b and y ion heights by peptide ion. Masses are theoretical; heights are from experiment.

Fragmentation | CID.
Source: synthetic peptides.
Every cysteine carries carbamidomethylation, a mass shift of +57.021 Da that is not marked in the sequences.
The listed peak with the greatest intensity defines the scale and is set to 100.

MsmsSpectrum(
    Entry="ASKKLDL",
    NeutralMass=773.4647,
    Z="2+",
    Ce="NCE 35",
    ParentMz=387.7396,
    peaks={132.102: (12.8, "y1"), 159.076: (32.1, "b2"), 247.129: (14.1, "y2"), 264.679: (2.6, "b5++"), 287.171: (5.1, "b3"), 308.705: (53.9, "y5++"), 322.192: (100.0, "b6++"), 352.221: (79.5, "y6++"), 360.213: (17.9, "y3"), 415.266: (9.0, "b4"), 488.308: (29.5, "y4"), 528.350: (20.5, "b5"), 616.403: (55.1, "y5"), 643.377: (25.6, "b6"), 703.435: (10.3, "y6")}
)

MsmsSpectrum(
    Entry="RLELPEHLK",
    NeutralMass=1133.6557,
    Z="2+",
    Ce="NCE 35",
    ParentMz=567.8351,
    peaks={260.197: (6.0, "y2"), 270.192: (1.0, "b2"), 397.256: (11.0, "y3"), 399.235: (7.0, "b3"), 438.240: (100.0, "b7++"), 494.782: (36.0, "b8++"), 512.319: (10.0, "b4"), 609.372: (1.0, "b5"), 623.351: (6.0, "y5"), 736.435: (6.0, "y6"), 738.414: (38.0, "b6"), 865.478: (1.0, "y7"), 875.473: (28.0, "b7"), 978.562: (2.0, "y8"), 988.557: (10.0, "b8")}
)

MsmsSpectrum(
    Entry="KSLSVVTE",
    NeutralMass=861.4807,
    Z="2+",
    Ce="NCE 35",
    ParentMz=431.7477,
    peaks={148.060: (23.0, "y1"), 249.108: (82.0, "y2"), 329.218: (6.0, "b3"), 348.177: (32.0, "y3"), 358.221: (10.0, "b7++"), 416.250: (5.0, "b4"), 447.245: (4.0, "y4"), 515.319: (43.0, "b5"), 534.277: (7.0, "y5"), 614.387: (100.0, "b6"), 647.361: (2.0, "y6"), 715.435: (59.0, "b7"), 734.393: (1.0, "y7")}
)

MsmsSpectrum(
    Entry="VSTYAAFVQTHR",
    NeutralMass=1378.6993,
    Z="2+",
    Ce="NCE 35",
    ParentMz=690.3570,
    peaks={288.155: (2.0, "b3"), 312.178: (8.0, "y2"), 394.214: (3.0, "y6++"), 413.226: (26.0, "y3"), 429.733: (5.0, "y7++"), 451.219: (2.0, "b4"), 465.251: (10.0, "y8++"), 522.256: (7.0, "b5"), 541.284: (57.0, "y4"), 546.783: (30.0, "y9++"), 593.293: (9.0, "b6"), 597.307: (45.0, "y10++"), 603.301: (3.0, "b11++"), 640.353: (91.0, "y5"), 740.361: (11.0, "b7"), 787.421: (100.0, "y6"), 839.430: (5.0, "b8"), 858.458: (99.0, "y7"), 929.495: (69.0, "y8"), 967.488: (4.0, "b9"), 1068.536: (3.0, "b10"), 1092.558: (15.0, "y9"), 1193.606: (6.0, "y10"), 1205.595: (13.0, "b11"), 1280.638: (2.0, "y11")}
)

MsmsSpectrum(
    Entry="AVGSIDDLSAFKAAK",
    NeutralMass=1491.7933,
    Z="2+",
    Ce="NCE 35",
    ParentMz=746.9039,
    peaks={218.150: (2.0, "y2"), 289.187: (9.0, "y3"), 315.166: (5.0, "b4"), 417.282: (9.0, "y4"), 418.255: (3.0, "y8++"), 428.250: (3.0, "b5"), 475.769: (3.0, "y9++"), 533.282: (4.0, "y10++"), 543.277: (7.0, "b6"), 564.350: (13.0, "y5"), 589.824: (12.0, "y11++"), 633.340: (19.0, "y12++"), 635.388: (17.0, "y6"), 638.333: (1.0, "b13++"), 658.304: (13.0, "b7"), 661.851: (100.0, "y13++"), 711.385: (17.0, "y14++"), 722.420: (41.0, "y7"), 771.388: (4.0, "b8"), 835.504: (43.0, "y8"), 858.420: (2.0, "b9"), 929.457: (2.0, "b10"), 950.531: (37.0, "y9"), 1065.557: (77.0, "y10"), 1076.526: (4.0, "b11"), 1178.642: (20.0, "y11"), 1204.621: (3.0, "b12"), 1265.674: (3.0, "y12"), 1275.658: (8.0, "b13"), 1322.695: (21.0, "y13"), 1346.695: (12.0, "b14")}
)

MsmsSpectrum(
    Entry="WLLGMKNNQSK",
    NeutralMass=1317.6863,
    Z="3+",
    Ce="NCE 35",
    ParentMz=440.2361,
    peaks={300.171: (19.0, "b2"), 359.696: (3.0, "y6++"), 413.255: (5.0, "b3"), 425.216: (3.0, "y7++"), 453.727: (22.0, "y8++"), 476.246: (1.0, "y4"), 510.269: (100.0, "y9++"), 543.282: (6.0, "b9++"), 566.811: (19.0, "y10++"), 586.798: (3.0, "b10++"), 590.289: (3.0, "y5"), 718.384: (1.0, "y6")}
)

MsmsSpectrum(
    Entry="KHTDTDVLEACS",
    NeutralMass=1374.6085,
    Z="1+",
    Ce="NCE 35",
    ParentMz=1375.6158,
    peaks={466.160: (1.0, "y4"), 482.236: (5.0, "b4"), 579.244: (3.0, "y5"), 583.283: (3.0, "b5"), 678.313: (2.0, "y6"), 698.310: (18.0, "b6"), 793.340: (1.0, "y7"), 797.379: (27.0, "b7"), 894.387: (5.0, "y8"), 910.463: (38.0, "b8"), 1009.414: (2.0, "y9"), 1039.505: (83.0, "b9"), 1110.543: (100.0, "b10"), 1247.521: (77.0, "y11"), 1270.573: (93.0, "b11")}
)

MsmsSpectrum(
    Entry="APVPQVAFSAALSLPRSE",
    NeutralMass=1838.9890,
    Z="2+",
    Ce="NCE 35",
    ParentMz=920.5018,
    peaks={391.194: (1.0, "y3"), 472.264: (1.0, "y9++"), 488.246: (39.0, "y4"), 493.277: (3.0, "b5"), 592.345: (5.0, "b6"), 601.330: (19.0, "y5"), 663.382: (5.0, "b7"), 688.362: (28.0, "y6"), 738.396: (2.0, "y14++"), 786.923: (100.0, "y15++"), 801.446: (17.0, "y7"), 803.459: (5.0, "b16++"), 810.451: (8.0, "b8"), 836.457: (12.0, "y16++"), 846.975: (8.0, "b17++"), 872.484: (27.0, "y8"), 884.983: (11.0, "y17++"), 897.483: (10.0, "b9"), 943.521: (9.0, "y9"), 968.520: (5.0, "b10"), 1030.553: (24.0, "y10"), 1039.557: (5.0, "b11"), 1152.641: (9.0, "b12"), 1177.621: (20.0, "y11"), 1239.673: (3.0, "b13"), 1248.658: (24.0, "y12"), 1347.727: (12.0, "y13"), 1352.757: (7.0, "b14"), 1475.785: (2.0, "y14"), 1572.838: (19.0, "y15"), 1671.906: (2.0, "y16")}
)

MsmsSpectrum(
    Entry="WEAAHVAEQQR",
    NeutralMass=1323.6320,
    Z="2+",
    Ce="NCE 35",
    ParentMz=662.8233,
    peaks={303.178: (3.0, "y2"), 316.129: (12.0, "b2"), 387.166: (15.0, "b3"), 431.236: (20.0, "y3"), 434.225: (25.0, "y7++"), 458.203: (5.0, "b4"), 469.744: (8.0, "y8++"), 505.262: (57.0, "y9++"), 560.279: (27.0, "y4"), 569.784: (8.0, "y10++"), 595.262: (25.0, "b5"), 631.316: (100.0, "y5"), 694.331: (40.0, "b6"), 730.384: (76.0, "y6"), 765.368: (11.0, "b7"), 867.443: (66.0, "y7"), 894.410: (13.0, "b8"), 938.480: (25.0, "y8"), 1009.517: (29.0, "y9"), 1022.469: (4.0, "b9"), 1138.560: (2.0, "y10"), 1150.528: (4.0, "b10")}
)

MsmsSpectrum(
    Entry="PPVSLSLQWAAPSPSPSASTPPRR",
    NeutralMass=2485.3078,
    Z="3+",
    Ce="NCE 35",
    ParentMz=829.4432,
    peaks={263.166: (1.0, "y4++"), 294.181: (3.0, "b3"), 381.213: (4.0, "b4"), 484.767: (5.0, "y9++"), 494.297: (4.0, "b5"), 525.326: (4.0, "y4"), 528.283: (2.0, "y10++"), 576.810: (10.0, "y11++"), 581.329: (3.0, "b6"), 620.326: (3.0, "y12++"), 626.373: (2.0, "y5"), 668.852: (49.0, "y13++"), 694.413: (4.0, "b7"), 704.371: (30.0, "y14++"), 713.405: (2.0, "y6"), 739.889: (35.0, "y15++"), 784.442: (3.0, "y7"), 822.472: (3.0, "b8"), 832.929: (4.0, "y16++"), 871.474: (1.0, "y8"), 896.958: (27.0, "y17++"), 953.500: (26.0, "y18++"), 968.527: (2.0, "y9"), 997.016: (62.0, "y19++"), 1008.551: (3.0, "b9"), 1053.558: (27.0, "y20++"), 1055.559: (3.0, "y10"), 1079.588: (5.0, "b10"), 1097.074: (100.0, "y21++"), 1146.608: (51.0, "y22++"), 1150.625: (9.0, "b11"), 1152.612: (7.0, "y11"), 1156.605: (5.0, "b23++"), 1195.135: (82.0, "y23++"), 1334.710: (2.0, "b13"), 1336.697: (3.0, "y13")}
)

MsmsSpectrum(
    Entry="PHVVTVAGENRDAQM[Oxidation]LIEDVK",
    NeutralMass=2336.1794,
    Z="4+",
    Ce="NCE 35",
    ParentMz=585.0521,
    peaks={235.119: (3.0, "b2"), 246.181: (8.0, "y2"), 267.655: (1.0, "b5++"), 302.171: (2.0, "y5++"), 317.190: (4.0, "b6++"), 334.187: (1.0, "b3"), 352.708: (11.0, "b7++"), 358.713: (4.0, "y6++"), 361.208: (4.0, "y3"), 381.219: (6.0, "b8++"), 387.544: (2.0, "b11+++"), 425.886: (3.0, "b12+++"), 432.231: (20.0, "y7++"), 433.256: (3.0, "b4"), 445.740: (11.0, "b9++"), 449.565: (5.0, "b13+++"), 483.245: (3.0, "y12+++"), 490.251: (23.0, "y4"), 492.251: (14.0, "b14+++"), 496.260: (4.0, "y8++"), 502.762: (5.0, "b10++"), 526.259: (6.0, "y13+++"), 531.779: (6.0, "y9++"), 534.303: (9.0, "b5"), 541.263: (100.0, "b15+++"), 545.267: (18.0, "y14+++"), 568.946: (60.0, "y15+++"), 578.958: (9.0, "b16+++"), 601.968: (5.0, "y16+++"), 603.335: (40.0, "y5"), 616.653: (22.0, "b17+++"), 633.372: (19.0, "b6"), 635.651: (5.0, "y17+++"), 638.326: (8.0, "b12++"), 659.667: (3.0, "b18+++"), 667.343: (6.0, "y11++"), 668.674: (6.0, "y18+++"), 673.844: (9.0, "b13++"), 698.009: (7.0, "b19+++"), 701.697: (4.0, "y19+++"), 704.409: (16.0, "b7"), 716.419: (29.0, "y6"), 724.364: (18.0, "y12++"), 731.032: (11.0, "b20+++"), 737.873: (20.0, "b14++"), 747.383: (9.0, "y20+++"), 761.430: (6.0, "b8"), 788.885: (7.0, "y13++"), 811.391: (44.0, "b15++"), 817.396: (54.0, "y14++"), 852.915: (24.0, "y15++"), 863.454: (15.0, "y7"), 867.933: (18.0, "b16++"), 890.473: (2.0, "b9"), 902.449: (2.0, "y16++"), 924.475: (1.0, "b17++"), 991.513: (1.0, "y8"), 1046.510: (3.0, "b19++")}
)